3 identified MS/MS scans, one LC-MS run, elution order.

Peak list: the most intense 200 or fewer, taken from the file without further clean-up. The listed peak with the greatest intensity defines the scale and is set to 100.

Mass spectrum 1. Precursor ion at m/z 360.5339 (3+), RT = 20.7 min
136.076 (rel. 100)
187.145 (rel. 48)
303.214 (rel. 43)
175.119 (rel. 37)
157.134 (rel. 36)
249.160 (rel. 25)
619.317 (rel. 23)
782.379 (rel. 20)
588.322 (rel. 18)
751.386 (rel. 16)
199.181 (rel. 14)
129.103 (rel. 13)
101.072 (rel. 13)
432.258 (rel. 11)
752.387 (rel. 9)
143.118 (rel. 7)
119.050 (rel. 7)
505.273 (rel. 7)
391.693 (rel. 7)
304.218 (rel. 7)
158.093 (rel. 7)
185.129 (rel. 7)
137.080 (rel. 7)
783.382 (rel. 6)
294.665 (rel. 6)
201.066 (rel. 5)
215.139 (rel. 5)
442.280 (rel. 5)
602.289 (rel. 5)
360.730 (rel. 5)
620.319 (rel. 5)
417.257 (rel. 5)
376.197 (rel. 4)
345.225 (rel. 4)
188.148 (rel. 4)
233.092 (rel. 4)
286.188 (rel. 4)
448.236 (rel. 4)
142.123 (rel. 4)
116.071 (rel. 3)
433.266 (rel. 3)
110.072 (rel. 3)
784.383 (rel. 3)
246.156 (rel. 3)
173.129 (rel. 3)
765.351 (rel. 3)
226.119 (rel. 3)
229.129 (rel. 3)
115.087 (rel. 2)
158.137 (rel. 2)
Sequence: ALIYNSN[+0.9840]KR
Conf.: 0.90
Error: +2.6 ppm; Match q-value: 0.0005
Annotation: imm(Y) at 136.076, imm(Y) M+1 at 137.080, a2 at 157.134, y1-NH3 at 158.093, a2 M+1 at 158.137, y1 at 175.119, b2 at 185.129, y2-NH3 at 286.188, y2 at 303.214, y2 M+1 at 304.218, y6^2+ at 391.693, y7^2+ at 448.236, y4 at 505.273, y5-NH3 at 602.289, y5 at 619.317, y5 M+1 at 620.319, y6-NH3 at 765.351, y6 at 782.379, y6 M+1 at 783.382, y6 M+2 at 784.383

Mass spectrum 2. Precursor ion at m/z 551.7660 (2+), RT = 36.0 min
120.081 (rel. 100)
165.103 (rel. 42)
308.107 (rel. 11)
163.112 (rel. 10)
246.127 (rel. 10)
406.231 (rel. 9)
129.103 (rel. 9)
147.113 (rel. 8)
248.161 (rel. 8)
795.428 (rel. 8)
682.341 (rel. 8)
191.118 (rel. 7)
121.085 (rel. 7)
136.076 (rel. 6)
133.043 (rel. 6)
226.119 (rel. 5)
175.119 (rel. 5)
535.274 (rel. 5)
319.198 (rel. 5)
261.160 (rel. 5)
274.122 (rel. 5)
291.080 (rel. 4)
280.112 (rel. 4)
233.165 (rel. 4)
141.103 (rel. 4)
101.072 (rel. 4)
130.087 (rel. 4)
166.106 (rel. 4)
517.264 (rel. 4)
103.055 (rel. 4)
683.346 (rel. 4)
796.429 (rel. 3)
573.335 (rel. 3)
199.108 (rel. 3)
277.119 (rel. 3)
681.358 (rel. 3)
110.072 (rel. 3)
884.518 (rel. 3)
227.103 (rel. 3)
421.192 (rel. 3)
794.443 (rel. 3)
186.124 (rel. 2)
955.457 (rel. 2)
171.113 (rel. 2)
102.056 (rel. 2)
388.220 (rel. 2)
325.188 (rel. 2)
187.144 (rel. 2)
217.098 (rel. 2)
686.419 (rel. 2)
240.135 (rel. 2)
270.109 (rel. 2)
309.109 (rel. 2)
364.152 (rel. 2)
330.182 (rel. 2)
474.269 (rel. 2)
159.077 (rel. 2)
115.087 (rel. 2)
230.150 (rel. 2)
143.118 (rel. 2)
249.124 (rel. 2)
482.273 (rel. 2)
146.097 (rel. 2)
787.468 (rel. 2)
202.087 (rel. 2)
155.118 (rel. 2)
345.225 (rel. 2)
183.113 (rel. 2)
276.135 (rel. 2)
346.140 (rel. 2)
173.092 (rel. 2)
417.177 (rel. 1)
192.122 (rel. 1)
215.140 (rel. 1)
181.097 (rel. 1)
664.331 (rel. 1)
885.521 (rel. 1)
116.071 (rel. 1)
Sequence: FC[+57.0215]LFQ[+0.9840]SATK
Conf.: 0.99
Error: +0.9 ppm; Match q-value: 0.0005
Annotation: imm(F) at 120.081, imm(F) M+1 at 121.085, y1-H2O at 129.103, y1-NH3 at 130.087, imm(C(cam)) at 133.043, y1 at 147.113, SA internal at 159.077, AT internal at 173.092, y2-H2O at 230.150, LF-CO internal at 233.165, C[+57.0215]L-CO internal at 246.127, y2 at 248.161, FQ[+0.9840]-CO internal at 249.124, LF internal at 261.160, C[+57.0215]L internal at 274.122, FQ[+0.9840] internal at 277.119, a2 at 280.112, b2 at 308.107, b2 M+1 at 309.109, y3 at 319.198, FQ[+0.9840]S-H2O internal at 346.140, FQ[+0.9840]S internal at 364.152, y4-H2O at 388.220, y4 at 406.231, b3 at 421.192, y5-H2O at 517.264, y5 at 535.274, y6-H2O at 664.331, y6 at 682.341, y6 M+1 at 683.346, y7 at 795.428, y7 M+1 at 796.429, y8 at 955.457

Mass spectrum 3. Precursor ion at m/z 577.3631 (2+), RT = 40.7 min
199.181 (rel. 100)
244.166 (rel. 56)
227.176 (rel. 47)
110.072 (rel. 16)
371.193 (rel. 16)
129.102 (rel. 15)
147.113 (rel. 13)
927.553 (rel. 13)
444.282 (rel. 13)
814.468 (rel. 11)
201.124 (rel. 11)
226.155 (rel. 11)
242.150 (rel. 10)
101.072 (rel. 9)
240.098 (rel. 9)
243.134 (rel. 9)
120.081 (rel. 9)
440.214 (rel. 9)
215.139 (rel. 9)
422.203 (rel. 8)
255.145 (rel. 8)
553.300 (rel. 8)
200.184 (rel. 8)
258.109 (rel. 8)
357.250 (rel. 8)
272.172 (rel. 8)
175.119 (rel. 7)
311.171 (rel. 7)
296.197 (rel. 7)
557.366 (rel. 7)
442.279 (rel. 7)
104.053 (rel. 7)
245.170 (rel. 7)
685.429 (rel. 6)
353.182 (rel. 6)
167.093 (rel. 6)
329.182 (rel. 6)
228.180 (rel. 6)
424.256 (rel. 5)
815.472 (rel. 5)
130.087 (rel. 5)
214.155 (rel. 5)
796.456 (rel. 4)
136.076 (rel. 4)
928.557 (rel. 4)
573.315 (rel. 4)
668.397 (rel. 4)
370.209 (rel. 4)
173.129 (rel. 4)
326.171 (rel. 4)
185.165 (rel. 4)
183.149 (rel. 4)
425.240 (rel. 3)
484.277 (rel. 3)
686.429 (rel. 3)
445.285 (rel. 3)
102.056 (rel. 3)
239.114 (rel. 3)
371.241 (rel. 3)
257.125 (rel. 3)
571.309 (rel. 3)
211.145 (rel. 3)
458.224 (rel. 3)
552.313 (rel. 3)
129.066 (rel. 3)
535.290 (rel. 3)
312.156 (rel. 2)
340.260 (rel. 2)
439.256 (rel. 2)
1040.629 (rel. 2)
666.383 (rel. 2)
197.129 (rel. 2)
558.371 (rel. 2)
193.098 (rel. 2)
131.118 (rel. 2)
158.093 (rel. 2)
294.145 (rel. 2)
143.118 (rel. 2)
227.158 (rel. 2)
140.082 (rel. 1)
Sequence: LLLQ[+0.9840]QISLPK
Conf.: 0.98
Error: -0.1 ppm; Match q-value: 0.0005
Annotation: imm(Q) at 101.072, y1-H2O at 129.102, y1-NH3 at 130.087, y1 at 147.113, IS-CO internal at 173.129, LP-CO internal at 183.149, a2 at 199.181, a2 M+1 at 200.184, IS internal at 201.124, LP internal at 211.145, QI-CO internal at 214.155, LQ[+0.9840]-CO internal at 215.139, y2-H2O at 226.155, y2-H2O M+1 at 227.158, b2 at 227.176, b2 M+1 at 228.180, QI internal at 242.150, LQ[+0.9840] internal at 243.134, y2 at 244.166, y2 M+1 at 245.170, Q[+0.9840]Q internal at 258.109, QIS-H2O internal at 311.171, QIS internal at 329.182, b3 at 340.260, y3 at 357.250, LQ[+0.9840]Q internal at 371.193, y4 at 444.282, y4 M+1 at 445.285, Q[+0.9840]QIS internal at 458.224, LLQ[+0.9840]Q internal at 484.277, y5 at 557.366, y5 M+1 at 558.371, y6-NH3 at 668.397, y6 at 685.429, y6 M+1 at 686.429, y7-H2O at 796.456, y7 at 814.468, y7 M+1 at 815.472, y8 at 927.553, y8 M+1 at 928.557, y9 at 1040.629

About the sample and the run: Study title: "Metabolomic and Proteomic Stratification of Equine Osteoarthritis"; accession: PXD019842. Taxonomy: Equus caballus. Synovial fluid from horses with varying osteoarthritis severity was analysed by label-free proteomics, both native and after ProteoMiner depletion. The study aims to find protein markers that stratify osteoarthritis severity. Conditions of this sample: material: synovial fluid; extract: native (no depletion). For digestion, trypsin was used. MS/MS acquired on Q Exactive.